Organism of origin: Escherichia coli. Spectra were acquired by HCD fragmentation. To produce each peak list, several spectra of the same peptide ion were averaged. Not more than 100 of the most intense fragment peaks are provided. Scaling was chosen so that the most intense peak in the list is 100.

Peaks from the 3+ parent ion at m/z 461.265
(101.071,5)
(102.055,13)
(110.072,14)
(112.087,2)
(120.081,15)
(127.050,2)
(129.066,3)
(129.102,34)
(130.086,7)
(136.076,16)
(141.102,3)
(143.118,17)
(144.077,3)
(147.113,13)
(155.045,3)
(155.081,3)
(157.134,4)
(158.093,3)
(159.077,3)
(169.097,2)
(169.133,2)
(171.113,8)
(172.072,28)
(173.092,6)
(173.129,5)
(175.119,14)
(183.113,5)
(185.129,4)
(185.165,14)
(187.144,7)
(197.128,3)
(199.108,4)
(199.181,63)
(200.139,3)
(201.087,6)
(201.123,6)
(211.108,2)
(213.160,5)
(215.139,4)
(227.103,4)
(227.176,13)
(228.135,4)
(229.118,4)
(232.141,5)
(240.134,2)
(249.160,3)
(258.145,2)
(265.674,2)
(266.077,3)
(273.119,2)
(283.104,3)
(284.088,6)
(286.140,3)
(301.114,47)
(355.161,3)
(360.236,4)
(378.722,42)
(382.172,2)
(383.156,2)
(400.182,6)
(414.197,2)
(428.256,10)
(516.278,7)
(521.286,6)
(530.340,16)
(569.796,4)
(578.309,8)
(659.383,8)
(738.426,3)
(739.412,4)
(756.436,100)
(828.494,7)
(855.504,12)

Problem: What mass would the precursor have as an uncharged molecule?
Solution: Multiplying (m/z − 1.00728) by 3 gives a neutral mass of 1380.773 Da.

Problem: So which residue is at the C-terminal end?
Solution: Residue: arginine (R).

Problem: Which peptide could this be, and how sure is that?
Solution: IINGEVPEGLKGR (99%)

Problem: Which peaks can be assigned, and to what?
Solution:
y1 +R: 175.119
y2 +G: 232.141
y3 +K: 360.236
y5 +GL: 530.340
y5(2+): 265.674
y6 +E: 659.383
y7 +P: 756.436
y7(2+): 378.722
y8 +V: 855.504
y8(2+): 428.256
y10(2+) +GE: 521.286
y11(2+) +N: 578.309
b2 +II: 227.176
y1-NH3: 158.093
y7-H2O: 738.426
y7-NH3: 739.412
y11-NH3(2+): 569.796
a2: 199.181
int. GL-CO: 143.118
int. NG-CO: 144.077
int. VP-CO: 169.133
int. GL: 171.113
int. NG: 172.072
int. VP: 197.128
int. PE-CO: 199.108
int. IN-CO: 200.139
int. EV-CO: 201.123
int. EV-H2O: 211.108
int. PE: 227.103
int. IN: 228.135
int. EV: 229.118
int. NGE-H2O: 283.104
int. GEV: 286.140
int. NGE: 301.114
int. NGEV: 400.182
int. INGE: 414.197
immonium E: 102.055
immonium R-NH3: 112.087

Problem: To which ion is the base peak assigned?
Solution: m/z 756.436: y7, the last 7 residues (PEGLKGR), charge 1+.

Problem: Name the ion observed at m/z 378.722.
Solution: For m/z 378.722, the assignment is y7(2+): the last 7 residues (PEGLKGR), charge 2+.

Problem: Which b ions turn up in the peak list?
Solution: b2.